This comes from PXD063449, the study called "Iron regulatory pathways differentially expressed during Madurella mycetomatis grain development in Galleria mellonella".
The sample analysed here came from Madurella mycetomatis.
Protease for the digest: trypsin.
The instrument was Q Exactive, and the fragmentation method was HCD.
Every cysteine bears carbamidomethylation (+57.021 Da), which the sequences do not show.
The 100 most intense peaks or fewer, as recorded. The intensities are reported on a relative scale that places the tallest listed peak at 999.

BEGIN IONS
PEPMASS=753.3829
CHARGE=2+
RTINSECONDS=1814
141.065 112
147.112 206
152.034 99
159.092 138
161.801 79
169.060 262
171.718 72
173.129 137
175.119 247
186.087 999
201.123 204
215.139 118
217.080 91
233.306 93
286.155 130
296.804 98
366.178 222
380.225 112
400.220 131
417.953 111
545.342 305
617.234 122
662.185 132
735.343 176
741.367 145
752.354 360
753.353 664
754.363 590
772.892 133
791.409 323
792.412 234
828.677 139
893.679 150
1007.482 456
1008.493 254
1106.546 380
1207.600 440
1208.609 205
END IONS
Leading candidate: GQITVTDMDRIEK
How sure: almost certain
Modifications: none | Calculated monoisotopic mass: 1504.7555 Da | From protein: Ubiquitin-activating enzyme E1 1 (MMYC01_204846, A0A175W5A8) | Position in protein: 473-485 | Species: Madurella mycetomatis | Observed mass: 1504.751 Da | Order not shown by the fragments: G1-Q2, T6-D7, M8-D9, R10-E12
Interpreted peaks: 147.11 (y1); 169.06 (b2-NH3); 173.13 (int(TV-CO)); 186.09 (b2); 201.12 (int(TV)); 215.14 (int(IT)); 400.22 (b4); 545.34 (y4); 791.41 (y6); 792.41 (y6 13C); 1007.48 (y8); 1008.49 (y8 13C); 1106.55 (y9); 1207.60 (y10); 1208.61 (y10 13C)